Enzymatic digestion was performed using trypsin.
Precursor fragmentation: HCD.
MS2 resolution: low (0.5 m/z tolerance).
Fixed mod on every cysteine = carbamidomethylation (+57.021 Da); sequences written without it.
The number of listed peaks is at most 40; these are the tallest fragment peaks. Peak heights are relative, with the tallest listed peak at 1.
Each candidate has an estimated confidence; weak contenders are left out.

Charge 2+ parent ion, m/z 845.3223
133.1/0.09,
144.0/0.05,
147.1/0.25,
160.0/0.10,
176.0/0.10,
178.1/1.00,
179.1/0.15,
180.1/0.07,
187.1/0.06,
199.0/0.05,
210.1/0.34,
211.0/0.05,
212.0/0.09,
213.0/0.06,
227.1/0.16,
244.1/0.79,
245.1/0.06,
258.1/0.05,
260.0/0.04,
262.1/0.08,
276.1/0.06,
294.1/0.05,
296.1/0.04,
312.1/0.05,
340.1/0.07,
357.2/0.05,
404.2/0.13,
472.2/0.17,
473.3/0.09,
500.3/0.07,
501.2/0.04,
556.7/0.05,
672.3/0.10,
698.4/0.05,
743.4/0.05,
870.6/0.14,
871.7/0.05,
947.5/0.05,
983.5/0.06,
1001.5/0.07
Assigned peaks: 244.1 y2, 147.1 y1, 227.1 y2-NH3, 404.2 y3, 500.3 y4-NH3, 276.1 b2, 258.1 b2-H2O, 743.4 y6, 947.5 b9
Candidates, best first:
#1 DCPDGSDEAPEICPQ	90%
Mods: only the fixed ones; Elemental formula: C66H100N18O30S2; Theoretical neutral mass: 1688.6294 Da; Explained intensity: 32%; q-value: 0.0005; Precursor neutral mass: 1688.630 Da; Peptide ends: one end was not made by the enzyme; Stretches of unproven order: D1-C2, P3-A9, P10-I12